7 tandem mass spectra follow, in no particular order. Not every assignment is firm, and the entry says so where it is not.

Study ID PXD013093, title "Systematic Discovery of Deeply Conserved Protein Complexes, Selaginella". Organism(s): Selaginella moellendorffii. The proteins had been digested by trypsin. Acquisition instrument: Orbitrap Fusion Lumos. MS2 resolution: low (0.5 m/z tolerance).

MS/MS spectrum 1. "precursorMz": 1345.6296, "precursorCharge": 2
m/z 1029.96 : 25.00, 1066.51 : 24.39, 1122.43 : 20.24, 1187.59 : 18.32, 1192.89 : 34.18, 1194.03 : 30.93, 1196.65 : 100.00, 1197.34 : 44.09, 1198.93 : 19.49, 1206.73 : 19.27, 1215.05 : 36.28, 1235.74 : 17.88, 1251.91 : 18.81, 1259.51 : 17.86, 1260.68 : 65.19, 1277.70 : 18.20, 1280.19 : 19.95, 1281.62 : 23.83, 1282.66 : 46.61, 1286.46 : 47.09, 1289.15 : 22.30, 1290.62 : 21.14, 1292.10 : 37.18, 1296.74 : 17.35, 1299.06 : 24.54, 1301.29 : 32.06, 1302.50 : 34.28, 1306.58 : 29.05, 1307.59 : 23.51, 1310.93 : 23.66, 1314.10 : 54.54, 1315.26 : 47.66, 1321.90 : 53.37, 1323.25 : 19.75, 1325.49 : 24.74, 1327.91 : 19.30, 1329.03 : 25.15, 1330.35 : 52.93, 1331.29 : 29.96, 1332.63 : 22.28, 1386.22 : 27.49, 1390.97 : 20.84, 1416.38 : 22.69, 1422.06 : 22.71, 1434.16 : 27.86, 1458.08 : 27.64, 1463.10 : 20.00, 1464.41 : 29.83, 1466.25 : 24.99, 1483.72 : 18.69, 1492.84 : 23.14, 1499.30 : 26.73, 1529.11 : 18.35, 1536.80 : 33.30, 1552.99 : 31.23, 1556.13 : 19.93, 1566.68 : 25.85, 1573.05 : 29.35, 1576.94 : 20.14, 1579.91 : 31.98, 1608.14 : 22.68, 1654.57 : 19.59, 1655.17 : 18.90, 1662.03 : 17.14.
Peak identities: 1192.89 is y10; 1292.10 is y11; 1434.16 is y13; 1662.03 is y15; 1329.03 is b12; 1310.93 is b12-H2O; 1194.03 is y10 iso1
Candidate peptides:
1) LPM[Oxidation]NEEGEIDLAAVESM[Oxidation]DPEELVK - 50%
Neutral mass: 2689.245 Da

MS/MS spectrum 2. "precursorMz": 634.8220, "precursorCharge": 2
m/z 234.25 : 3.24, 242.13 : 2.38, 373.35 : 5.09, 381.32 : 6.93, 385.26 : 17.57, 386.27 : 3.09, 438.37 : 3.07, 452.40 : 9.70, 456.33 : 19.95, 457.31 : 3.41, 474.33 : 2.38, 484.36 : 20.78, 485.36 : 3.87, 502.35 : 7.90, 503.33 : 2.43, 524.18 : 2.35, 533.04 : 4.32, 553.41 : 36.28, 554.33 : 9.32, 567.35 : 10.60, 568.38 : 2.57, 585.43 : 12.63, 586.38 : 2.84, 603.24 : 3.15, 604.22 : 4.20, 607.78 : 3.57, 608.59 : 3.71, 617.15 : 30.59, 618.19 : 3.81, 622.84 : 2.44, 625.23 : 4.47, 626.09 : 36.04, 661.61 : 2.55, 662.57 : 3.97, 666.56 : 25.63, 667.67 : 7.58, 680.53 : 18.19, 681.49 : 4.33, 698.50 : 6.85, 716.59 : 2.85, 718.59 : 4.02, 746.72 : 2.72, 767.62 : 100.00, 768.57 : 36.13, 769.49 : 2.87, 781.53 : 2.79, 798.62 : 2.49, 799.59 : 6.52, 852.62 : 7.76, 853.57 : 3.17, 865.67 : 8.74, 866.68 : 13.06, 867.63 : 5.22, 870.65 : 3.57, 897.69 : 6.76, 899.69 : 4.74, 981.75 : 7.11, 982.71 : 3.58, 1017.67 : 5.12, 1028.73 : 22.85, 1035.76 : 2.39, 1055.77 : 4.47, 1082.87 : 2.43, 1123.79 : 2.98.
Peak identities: 234.25 is y2; 381.32 is y3; 452.40 is y4; 553.41 is y5; 666.56 is y6; 767.62 is y7; 866.68 is y8; 981.75 is y9; 502.35 is b5; 716.59 is b7; 1035.76 is b10; 385.26 is b4-H2O; 484.36 is b5-H2O; 585.43 is b6-H2O; 698.50 is b7-H2O; 799.59 is b8-H2O; 870.65 is b9-H2O; 1017.67 is b10-H2O; 474.33 is a5; 626.09 is prec-H2O++; 503.33 is b5 iso1; 554.33 is y5 iso1; 586.38 is b6-H2O iso1; 667.67 is y6 iso1; 768.57 is y7 iso1; 867.63 is y8 iso1; 982.71 is y9 iso1
Candidate peptides:
1) EGTDVTITAFSK - 99%
Modifications: none; Explained intensity: 64%; Bond coverage: 8 of 11; Neutral mass: 1267.629 Da

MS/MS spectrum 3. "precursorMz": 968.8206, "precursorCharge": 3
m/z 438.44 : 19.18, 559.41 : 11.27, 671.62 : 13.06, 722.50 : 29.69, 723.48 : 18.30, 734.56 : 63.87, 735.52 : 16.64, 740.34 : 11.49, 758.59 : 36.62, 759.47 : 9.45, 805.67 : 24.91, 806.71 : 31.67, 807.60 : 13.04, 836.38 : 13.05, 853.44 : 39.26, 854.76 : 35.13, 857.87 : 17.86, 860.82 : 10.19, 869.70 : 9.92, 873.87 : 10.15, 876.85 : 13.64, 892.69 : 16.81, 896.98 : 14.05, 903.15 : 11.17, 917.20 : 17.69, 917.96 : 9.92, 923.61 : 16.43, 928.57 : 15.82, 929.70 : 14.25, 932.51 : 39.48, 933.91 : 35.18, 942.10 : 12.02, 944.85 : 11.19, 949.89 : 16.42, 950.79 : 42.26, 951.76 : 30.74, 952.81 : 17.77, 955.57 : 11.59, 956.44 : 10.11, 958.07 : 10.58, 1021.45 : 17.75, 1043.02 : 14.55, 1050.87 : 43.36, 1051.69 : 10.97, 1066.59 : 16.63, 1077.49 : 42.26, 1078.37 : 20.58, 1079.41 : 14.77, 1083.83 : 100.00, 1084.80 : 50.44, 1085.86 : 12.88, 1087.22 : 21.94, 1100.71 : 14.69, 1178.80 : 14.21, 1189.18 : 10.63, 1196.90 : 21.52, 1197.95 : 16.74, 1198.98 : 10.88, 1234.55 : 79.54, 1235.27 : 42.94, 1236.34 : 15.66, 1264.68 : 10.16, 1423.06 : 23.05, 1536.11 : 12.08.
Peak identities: 438.44 is y4; 734.56 is y7; 805.67 is y8; 892.69 is y9; 1189.18 is y23++; 1536.11 is b15; 869.70 is b17++; 1050.87 is b20++; 1234.55 is b24++; 735.52 is y7 iso1
Candidate peptides:
1) [Acetyl]-ADLADQVSSAVHSVIDSFQSAPQAPPPK - 90%
Modifications: acetylation on the N-terminus; Explained intensity: 21%; Bond coverage: 7 of 27; Neutral mass: 2903.440 Da

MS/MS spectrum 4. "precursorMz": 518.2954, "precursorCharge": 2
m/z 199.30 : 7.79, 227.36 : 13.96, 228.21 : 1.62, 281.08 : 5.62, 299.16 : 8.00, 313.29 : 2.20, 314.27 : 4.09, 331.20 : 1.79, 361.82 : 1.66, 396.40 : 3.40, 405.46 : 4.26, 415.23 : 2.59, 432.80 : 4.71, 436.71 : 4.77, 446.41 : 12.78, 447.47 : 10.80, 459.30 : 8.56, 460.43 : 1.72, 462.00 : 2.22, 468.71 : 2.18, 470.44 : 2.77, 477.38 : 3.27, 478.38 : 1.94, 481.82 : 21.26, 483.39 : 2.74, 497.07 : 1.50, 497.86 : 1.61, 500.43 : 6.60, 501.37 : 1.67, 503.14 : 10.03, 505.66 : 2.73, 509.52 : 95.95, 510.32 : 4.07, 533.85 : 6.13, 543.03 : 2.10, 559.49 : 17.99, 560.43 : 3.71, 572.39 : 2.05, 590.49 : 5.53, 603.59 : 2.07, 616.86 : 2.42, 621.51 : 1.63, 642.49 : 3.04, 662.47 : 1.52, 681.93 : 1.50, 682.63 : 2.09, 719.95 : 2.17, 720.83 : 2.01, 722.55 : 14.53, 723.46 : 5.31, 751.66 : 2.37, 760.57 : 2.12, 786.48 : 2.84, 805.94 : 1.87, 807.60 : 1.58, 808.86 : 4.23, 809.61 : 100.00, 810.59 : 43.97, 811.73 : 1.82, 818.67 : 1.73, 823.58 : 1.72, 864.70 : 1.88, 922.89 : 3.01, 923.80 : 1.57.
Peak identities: 446.41 is y4; 559.49 is y5; 722.55 is y6; 809.61 is y7; 405.46 is y7++; 462.00 is y8++; 227.36 is b2; 477.38 is b4; 590.49 is b5; 313.29 is y3-H2O; 459.30 is b4-H2O; 199.30 is a2; 509.52 is prec-H2O++; 460.43 is b4-H2O iso1; 560.43 is y5 iso1; 723.46 is y6 iso1; 810.59 is y7 iso1
Candidate peptides:
1) ILSYIDVGR - 99%
Modifications: none; Explained intensity: 68%; Bond coverage: 5 of 8; Neutral mass: 1034.576 Da

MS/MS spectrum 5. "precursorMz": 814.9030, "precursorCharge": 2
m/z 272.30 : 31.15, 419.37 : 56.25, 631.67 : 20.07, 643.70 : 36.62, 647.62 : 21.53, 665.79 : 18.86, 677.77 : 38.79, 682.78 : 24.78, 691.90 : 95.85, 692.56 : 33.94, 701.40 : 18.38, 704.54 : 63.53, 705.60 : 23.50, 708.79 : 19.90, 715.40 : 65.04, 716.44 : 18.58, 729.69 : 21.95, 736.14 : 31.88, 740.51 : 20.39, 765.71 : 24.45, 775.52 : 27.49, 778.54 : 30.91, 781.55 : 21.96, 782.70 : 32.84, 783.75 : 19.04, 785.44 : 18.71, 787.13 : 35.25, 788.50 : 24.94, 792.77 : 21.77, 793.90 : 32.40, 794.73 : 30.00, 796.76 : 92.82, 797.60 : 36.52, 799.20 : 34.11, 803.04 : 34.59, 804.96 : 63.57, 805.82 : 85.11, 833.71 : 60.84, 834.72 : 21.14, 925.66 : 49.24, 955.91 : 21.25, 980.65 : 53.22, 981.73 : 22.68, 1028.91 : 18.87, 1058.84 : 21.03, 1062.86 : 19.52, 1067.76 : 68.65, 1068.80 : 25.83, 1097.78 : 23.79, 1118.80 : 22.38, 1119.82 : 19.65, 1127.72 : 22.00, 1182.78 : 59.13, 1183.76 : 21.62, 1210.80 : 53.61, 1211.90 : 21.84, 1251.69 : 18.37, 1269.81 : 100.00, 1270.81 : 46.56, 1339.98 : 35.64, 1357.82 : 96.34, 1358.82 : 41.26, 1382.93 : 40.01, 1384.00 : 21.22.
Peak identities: 272.30 is y2; 419.37 is y3; 647.62 is y5; 704.54 is y6; 833.71 is y7; 980.65 is y8; 1067.76 is y9; 1182.78 is y10; 1269.81 is y11; 1382.93 is y12; 765.71 is y13++; 925.66 is b8; 1097.78 is b10; 1210.80 is b11; 1357.82 is b12; 1251.69 is y11-H2O; 631.67 is b6-H2O; 805.82 is prec-H2O++; 705.60 is y6 iso1; 834.72 is y7 iso1; 981.73 is y8 iso1; 1068.80 is y9 iso1; 1183.76 is y10 iso1; 1211.90 is b11 iso1; 1270.81 is y11 iso1; 1358.82 is b12 iso1; 1384.00 is y12 iso1
Candidate peptides:
1) VFISDSFEGDLFPR - 99%
Modifications: none; Explained intensity: 50%; Bond coverage: 12 of 13; Neutral mass: 1627.791 Da

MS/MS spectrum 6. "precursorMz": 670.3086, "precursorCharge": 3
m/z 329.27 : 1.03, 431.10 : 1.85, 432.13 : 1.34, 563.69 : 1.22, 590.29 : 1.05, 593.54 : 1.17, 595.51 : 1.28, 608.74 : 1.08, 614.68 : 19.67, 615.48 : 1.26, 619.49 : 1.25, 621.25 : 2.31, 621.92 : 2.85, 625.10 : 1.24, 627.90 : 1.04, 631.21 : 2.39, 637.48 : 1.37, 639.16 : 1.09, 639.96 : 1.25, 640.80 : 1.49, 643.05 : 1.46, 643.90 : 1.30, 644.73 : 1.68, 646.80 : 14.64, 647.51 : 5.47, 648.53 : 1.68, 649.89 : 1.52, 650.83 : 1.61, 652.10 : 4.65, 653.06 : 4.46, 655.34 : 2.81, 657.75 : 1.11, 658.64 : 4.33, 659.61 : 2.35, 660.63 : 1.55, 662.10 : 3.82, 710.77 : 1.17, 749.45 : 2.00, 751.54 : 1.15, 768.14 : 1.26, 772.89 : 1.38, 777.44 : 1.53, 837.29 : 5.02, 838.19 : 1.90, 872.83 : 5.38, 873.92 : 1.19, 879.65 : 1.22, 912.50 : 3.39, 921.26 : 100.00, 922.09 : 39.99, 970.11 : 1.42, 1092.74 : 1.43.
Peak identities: 837.29 is y14++; 872.83 is y15++; 921.26 is y16++; 646.80 is y17+++; 631.21 is b12++; 621.92 is b12-H2O++; 614.68 is y10++ or y16+++
Candidate peptides:
1) APPASEDIHENVEEEQSK - 90%
Modifications: none; Explained intensity: 55%; Bond coverage: 5 of 17; Neutral mass: 2007.904 Da

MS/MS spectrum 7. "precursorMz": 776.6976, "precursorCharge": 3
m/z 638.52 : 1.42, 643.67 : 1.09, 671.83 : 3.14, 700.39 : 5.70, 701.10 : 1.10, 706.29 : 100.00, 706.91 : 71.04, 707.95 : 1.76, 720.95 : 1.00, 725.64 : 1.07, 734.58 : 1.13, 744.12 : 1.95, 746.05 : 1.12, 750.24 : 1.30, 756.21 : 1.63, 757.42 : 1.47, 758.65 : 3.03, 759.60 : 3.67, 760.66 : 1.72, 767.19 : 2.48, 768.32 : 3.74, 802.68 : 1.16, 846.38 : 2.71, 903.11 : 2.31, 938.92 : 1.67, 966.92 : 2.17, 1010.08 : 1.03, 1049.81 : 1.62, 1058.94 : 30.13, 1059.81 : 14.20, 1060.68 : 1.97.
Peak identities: 966.92 is y19++; 1058.94 is y21++; 706.29 is y21+++
Candidate peptides:
1) VLPSGALSM[Oxidation]DGPPTTHSDTGTDR - 60%
Neutral mass: 2327.071 Da